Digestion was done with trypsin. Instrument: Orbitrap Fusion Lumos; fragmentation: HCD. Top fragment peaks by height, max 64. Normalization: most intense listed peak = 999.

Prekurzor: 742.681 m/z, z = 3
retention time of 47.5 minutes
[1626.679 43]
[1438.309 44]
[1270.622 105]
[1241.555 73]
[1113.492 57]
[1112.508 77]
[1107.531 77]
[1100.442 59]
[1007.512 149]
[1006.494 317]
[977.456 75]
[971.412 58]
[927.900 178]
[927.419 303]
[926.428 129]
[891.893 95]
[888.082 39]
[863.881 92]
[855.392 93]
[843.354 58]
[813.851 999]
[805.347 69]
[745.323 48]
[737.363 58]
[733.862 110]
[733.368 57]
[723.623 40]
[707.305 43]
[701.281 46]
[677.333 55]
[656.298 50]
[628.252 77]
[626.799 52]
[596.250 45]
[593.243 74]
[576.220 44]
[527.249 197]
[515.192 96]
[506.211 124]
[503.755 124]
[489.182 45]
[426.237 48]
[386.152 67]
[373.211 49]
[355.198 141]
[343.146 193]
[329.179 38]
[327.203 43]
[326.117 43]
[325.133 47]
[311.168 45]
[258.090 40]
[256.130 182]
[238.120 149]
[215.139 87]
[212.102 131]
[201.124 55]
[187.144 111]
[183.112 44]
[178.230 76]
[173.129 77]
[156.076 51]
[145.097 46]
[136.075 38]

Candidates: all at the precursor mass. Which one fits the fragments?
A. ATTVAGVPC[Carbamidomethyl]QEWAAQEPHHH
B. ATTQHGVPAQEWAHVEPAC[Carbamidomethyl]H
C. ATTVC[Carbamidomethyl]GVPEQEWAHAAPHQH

(A)
b and y ions matched to peaks: 12 for A, 1 for B and 4 for C.

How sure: secure, 99%
Matched peaks:
y1	156.076
y4	527.249
y5	656.298
y7	855.392
y8	926.428
y9	1112.508
y10	1241.555
y13	1626.679
y13++	813.851
y15++	891.893
y16++	927.419
b4	373.211
y13-NH3++	805.347
b3-H2O	256.130
b4-H2O	355.198
b5-H2O	426.237
a2	145.097
int TV-CO	173.129
int TV-H2O	183.112
int TV	201.124
int PC[Carbamidomethyl]	258.090
int VAGV	327.203
int PC[Carbamidomethyl]Q	386.152
int PC[Carbamidomethyl]QE	515.192